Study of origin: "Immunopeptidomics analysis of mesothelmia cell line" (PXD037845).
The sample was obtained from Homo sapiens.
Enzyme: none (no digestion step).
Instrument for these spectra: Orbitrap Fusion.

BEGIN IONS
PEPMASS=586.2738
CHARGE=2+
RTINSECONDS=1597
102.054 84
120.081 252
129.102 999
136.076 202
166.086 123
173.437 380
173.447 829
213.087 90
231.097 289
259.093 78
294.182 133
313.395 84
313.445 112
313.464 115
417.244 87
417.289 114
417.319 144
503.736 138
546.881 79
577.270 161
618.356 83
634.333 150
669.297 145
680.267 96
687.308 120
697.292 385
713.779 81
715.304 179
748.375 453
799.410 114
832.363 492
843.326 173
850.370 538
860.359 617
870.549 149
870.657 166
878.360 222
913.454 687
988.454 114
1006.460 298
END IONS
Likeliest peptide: EENGREYKF - 99%
Modified residues: none
Monoisotopic mass: 1170.5306 Da
Mass error: +2.1 ppm
Explained intensity: 49%
Protein: Ubiquitin carboxyl-terminal hydrolase 34 (USP34, Q70CQ2)
Labelled peaks: [(166.086, "y1+"), (294.182, "y2+"), (799.410, "y6+"), (913.454, "y7+"), (259.093, "b2+"), (715.304, "b6+"), (878.360, "b7+"), (1006.460, "b8+"), (503.736, "b8++"), (697.292, "b6-H2O+"), (860.359, "b7-H2O+"), (988.454, "b8-H2O+"), (102.054, "a1+"), (231.097, "a2+"), (687.308, "a6+"), (850.370, "a7+"), (577.270, "prec-H2O++"), (120.081, "imm(F)"), (136.076, "imm(Y)")]